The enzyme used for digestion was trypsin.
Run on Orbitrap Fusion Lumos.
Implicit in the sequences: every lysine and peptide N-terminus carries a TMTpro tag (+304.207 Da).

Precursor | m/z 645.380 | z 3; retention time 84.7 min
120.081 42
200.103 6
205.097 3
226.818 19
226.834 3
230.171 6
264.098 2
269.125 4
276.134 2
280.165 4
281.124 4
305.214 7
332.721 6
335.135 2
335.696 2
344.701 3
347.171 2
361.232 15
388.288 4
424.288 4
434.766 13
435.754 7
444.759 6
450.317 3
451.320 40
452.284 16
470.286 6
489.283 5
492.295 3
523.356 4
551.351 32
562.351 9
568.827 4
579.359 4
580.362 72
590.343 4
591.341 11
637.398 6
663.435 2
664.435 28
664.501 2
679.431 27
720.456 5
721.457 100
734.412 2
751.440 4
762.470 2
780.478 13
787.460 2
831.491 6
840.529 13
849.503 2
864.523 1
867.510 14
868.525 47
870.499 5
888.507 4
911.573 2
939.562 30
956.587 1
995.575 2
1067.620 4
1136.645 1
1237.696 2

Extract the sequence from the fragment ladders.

A precursor at m/z 645.380 with charge 3+ means a neutral mass of 1933.118 Da.

y series | from C-terminus | start H2O + H+ (19.018):
y1 451.320: +432.302 = K(+304.21)
y2 580.362: +129.042 = E
y3 679.431: +99.069 = V
y4 780.478: +101.047 = T
y5 867.510: +87.032 = S
y6 995.575: +128.065 = Q
Step from the final y ion to the whole peptide (MH+): 938.55 = a gap of unknown composition

The b-ion series, read from the N-terminus, with a start of 1.007 (one proton):
b1 452.284: +451.277 = F with the terminal +304.21
b2 551.351: +99.067 = V
b3 664.435: +113.084 = L/I
b4 721.457: +57.022 = G
b5 868.525: +147.068 = F
b6 939.562: +71.037 = A
b7 1067.620: +128.058 = Q

We match the spectrum to FVLGFAQSTVEK, calculated mass 1933.117 Da. These steps cannot tell L from I.

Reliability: very strong
Ions assigned: [(120.081, "imm(F)"), (200.103, "AQ internal"), (205.097, "GF internal"), (276.134, "GFA internal"), (305.214, "whole tag"), (347.171, "FAQ internal"), (424.288, "a1+"), (451.320, "y1+"), (452.284, "b1+"), (489.283, "y6-H2O++"), (523.356, "a2+"), (551.351, "b2+"), (562.351, "y2-H2O+"), (580.362, "y2+"), (664.435, "b3+"), (679.431, "y3+"), (721.457, "b4+"), (762.470, "y4-H2O+"), (780.478, "y4+"), (840.529, "a5+"), (849.503, "y5-H2O+"), (867.510, "y5+"), (868.525, "b5+"), (911.573, "a6+"), (939.562, "b6+"), (995.575, "y6+"), (1067.620, "b7+"), (1136.645, "b8-H2O+"), (1237.696, "b9-H2O+")]